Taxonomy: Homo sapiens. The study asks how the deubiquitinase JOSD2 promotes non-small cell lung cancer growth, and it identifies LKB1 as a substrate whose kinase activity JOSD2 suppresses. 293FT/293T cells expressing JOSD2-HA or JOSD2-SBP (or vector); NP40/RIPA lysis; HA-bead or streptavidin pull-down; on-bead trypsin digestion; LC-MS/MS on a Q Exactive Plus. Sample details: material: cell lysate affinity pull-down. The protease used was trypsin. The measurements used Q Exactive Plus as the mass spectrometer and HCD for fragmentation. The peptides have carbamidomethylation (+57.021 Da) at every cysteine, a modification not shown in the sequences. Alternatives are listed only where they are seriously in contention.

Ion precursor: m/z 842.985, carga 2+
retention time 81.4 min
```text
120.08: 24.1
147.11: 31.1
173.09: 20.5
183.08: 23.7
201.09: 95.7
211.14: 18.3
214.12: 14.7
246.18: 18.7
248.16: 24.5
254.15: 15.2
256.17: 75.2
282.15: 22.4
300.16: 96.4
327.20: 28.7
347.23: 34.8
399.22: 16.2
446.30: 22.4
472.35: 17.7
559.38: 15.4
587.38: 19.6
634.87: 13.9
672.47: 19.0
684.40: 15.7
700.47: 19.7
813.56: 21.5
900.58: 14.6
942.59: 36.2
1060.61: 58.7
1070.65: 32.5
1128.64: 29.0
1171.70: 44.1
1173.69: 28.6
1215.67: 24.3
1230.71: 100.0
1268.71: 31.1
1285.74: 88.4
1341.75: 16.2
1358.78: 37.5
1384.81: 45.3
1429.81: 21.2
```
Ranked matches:
1. AALAQGLCEVLLVVTK (0.99)
Formula: C75H133N19O22S | Monoisotopic mass: 1683.9593 Da | Explained intensity: 40% | Backbone bonds with an ion: 12 of 15 | Cleavage: one end was not made by the enzyme | Order taken from the database: A1-L3, E9-V10
Fragment assignments: 147.11: y1 | 248.16: y2 | 256.17: b3 | 327.20: b4 | 347.23: y3 | 446.30: y4 | 559.38: y5 | 672.47: y6 | 900.58: y8 | 1060.61: y9 | 1173.69: y10 | 1230.71: y11 | 1341.75: y12-17 | 1358.78: y12 | 1429.81: y13
Further peaks fit a co-eluting peptide: EAVVNTQELLDLLVK/2 at m/z 842.48, with 201.09: b2 | 246.18: y2 | 300.16: b3 | 399.22: b4 | 472.35: y4 | 587.38: y5 | 942.59: y8 | 1070.65: y9 | 1171.70: y10 | 1285.74: y11 | 1384.81: y12